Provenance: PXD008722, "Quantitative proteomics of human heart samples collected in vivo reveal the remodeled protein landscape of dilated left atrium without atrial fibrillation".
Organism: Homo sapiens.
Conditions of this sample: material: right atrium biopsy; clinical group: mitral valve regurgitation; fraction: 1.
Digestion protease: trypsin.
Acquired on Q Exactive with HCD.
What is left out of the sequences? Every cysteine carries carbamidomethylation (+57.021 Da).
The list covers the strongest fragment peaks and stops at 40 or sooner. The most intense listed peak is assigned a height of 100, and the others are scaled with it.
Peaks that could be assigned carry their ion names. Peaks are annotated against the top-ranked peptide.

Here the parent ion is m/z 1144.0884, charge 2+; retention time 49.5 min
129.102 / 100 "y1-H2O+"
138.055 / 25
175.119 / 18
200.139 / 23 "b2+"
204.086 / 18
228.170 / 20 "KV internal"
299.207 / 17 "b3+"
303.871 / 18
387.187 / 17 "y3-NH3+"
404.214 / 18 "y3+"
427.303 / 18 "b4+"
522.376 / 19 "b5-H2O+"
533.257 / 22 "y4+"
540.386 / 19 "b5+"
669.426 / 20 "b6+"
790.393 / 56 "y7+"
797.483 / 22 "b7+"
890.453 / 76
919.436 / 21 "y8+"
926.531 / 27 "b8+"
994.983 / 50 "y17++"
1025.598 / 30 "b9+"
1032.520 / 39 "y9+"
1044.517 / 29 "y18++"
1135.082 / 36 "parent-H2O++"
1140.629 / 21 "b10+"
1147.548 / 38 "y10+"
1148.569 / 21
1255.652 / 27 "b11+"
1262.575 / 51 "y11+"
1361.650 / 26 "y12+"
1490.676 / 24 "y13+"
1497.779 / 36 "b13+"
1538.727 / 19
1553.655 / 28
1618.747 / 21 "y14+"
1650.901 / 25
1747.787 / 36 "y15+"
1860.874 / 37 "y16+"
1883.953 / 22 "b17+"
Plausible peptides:
- AKVKLEQQ[Deamidated]VDDLEGSLEQEK [98%]
Modified residues: deamidation on Q8; Theoretical neutral mass: 2286.1591 Da; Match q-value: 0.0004; Source protein: Myosin-7 (MYH7, P12883); Residues: 1023-1042; Measured neutral mass: 2286.162 Da